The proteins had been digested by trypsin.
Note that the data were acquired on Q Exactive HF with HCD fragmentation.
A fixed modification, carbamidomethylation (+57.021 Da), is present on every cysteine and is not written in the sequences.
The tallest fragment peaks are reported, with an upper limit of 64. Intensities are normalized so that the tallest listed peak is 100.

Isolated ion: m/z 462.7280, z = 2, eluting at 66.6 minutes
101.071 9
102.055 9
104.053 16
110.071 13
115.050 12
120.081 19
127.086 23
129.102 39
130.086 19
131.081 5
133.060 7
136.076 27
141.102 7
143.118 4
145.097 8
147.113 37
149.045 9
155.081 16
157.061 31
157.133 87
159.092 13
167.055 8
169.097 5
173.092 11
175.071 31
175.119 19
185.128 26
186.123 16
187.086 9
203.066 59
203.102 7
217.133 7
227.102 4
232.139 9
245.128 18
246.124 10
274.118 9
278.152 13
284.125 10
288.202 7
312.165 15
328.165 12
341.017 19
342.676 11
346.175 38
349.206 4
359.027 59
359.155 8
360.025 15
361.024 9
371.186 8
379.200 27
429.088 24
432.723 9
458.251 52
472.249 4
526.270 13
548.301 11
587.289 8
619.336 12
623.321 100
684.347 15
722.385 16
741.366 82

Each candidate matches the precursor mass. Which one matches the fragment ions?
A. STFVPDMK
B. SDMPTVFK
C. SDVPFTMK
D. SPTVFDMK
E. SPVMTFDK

Option: C; peptide: SDVPFTMK.

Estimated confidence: very strong, 99%
Peak annotations: 104.053 is imm M, 120.081 is imm F, 129.102 is y1-H2O, 130.086 is y1-NH3, 147.113 is y1, 175.071 is a2, 203.066 is b2, 278.152 is y2, 284.125 is b3-H2O, 312.165 is y5^2, 328.165 is internal-PFT-H2O, 346.175 is internal-PFT, 379.200 is y3, 526.270 is y4, 623.321 is y5, 722.385 is y6